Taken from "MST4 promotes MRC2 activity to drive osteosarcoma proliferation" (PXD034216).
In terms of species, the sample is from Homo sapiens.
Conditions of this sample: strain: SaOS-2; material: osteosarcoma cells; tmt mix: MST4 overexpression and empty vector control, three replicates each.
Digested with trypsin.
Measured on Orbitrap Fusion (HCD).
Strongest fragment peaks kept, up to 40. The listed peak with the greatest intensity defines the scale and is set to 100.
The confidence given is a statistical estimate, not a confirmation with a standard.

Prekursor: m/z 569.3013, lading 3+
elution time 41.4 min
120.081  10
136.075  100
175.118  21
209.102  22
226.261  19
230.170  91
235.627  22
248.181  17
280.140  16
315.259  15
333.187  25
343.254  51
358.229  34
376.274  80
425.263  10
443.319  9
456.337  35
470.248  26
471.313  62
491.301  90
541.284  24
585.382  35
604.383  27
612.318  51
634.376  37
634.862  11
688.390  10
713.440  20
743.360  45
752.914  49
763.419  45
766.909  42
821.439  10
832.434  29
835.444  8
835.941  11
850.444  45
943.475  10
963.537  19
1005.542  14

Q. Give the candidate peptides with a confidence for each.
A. [TMT6plex]-QLYESLMAAHASR (near certain, 99%)

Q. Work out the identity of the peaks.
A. [(136.075, "Imm-Y"), (230.170, "cleaved tag"), (471.313, "b2"), (612.318, "y6"), (850.444, "b5"), (763.419, "b4"), (743.360, "y7"), (634.376, "b3"), (358.229, "b1"), (832.434, "b5-H2O"), (470.248, "y4"), (333.187, "y3"), (541.284, "y5"), (235.627, "y4^2"), (209.102, "internal AH"), (175.118, "y1"), (963.537, "b6"), (280.140, "internal AAH"), (943.475, "y9"), (443.319, "a2")]

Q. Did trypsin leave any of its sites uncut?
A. Count: 0.

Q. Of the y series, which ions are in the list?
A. y1, y3, y4, y5, y6, y7 and y9.

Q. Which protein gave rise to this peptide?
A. Protein MIX23 (MIX23, Q4VC31), residues 55 to 67.

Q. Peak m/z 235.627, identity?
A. What appears at m/z 235.627 is y4^2, namely the last 4 residues (HASR), charge 2+.